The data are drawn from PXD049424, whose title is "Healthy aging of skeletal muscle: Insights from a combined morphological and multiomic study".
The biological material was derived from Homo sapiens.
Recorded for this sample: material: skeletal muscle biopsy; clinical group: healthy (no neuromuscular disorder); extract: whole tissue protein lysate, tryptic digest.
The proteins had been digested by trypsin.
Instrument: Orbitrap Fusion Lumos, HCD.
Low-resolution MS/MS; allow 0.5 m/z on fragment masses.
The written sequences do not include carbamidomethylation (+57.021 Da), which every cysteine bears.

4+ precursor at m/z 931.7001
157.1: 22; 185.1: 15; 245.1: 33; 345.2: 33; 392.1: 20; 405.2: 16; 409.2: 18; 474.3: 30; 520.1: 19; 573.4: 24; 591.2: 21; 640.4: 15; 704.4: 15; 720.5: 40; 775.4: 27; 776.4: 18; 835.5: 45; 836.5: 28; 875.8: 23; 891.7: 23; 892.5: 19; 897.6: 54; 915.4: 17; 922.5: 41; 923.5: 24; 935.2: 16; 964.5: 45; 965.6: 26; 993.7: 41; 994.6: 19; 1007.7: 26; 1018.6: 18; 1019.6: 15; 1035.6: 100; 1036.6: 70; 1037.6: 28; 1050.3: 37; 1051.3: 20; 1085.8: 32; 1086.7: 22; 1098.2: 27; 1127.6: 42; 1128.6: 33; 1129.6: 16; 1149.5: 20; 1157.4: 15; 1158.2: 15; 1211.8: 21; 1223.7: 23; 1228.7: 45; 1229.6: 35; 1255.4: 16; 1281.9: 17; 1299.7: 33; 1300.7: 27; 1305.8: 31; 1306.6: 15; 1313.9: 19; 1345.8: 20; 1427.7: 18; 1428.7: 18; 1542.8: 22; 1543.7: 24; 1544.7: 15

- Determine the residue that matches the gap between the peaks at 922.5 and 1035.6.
  The gap comes to 113.1. The residue that fits is leucine or isoleucine (L/I), residue mass 113.1.

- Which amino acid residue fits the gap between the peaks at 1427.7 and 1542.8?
  The match is aspartate (D): gap 115.1, residue mass 115.0.

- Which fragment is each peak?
  345.2 y3 +GLR | 474.3 y4 +E | 573.4 y5 +V | 720.5 y6 +F | 835.5 y7 +D | 964.5 y8 +E | 1127.6 y9 +Y | 1228.7 y10 +T | 1299.7 y11 +A | 1427.7 y12 +Q | 1542.8 y13 +D | 993.7 y17++ | 1050.3 y18++ +I | 1085.8 y19++ +A | 897.6 y23+++ | 775.4 b6 | 922.5 b7 +F | 1035.6 b8 +L | 640.4 b10++ +PM(+15.99) | 157.1 y1-H2O | 1018.6 b17-H2O++ or b8-NH3 | 1149.5 y20++ or b19++ | 836.5 y7 isotope | 923.5 b7 isotope | 965.6 y8 isotope | 1036.6 b8 isotope | 1128.6 y9 isotope | 1229.6 y10 isotope | 1300.7 y11 isotope | 1428.7 y12 isotope | 1543.7 y13 isotope

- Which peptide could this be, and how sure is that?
  KIEFEQFLPM(+15.99)M(+15.99)QAISNNKDQATYEDFVEGLR 0.99

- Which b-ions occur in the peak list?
  b6, b7, b8 and b10.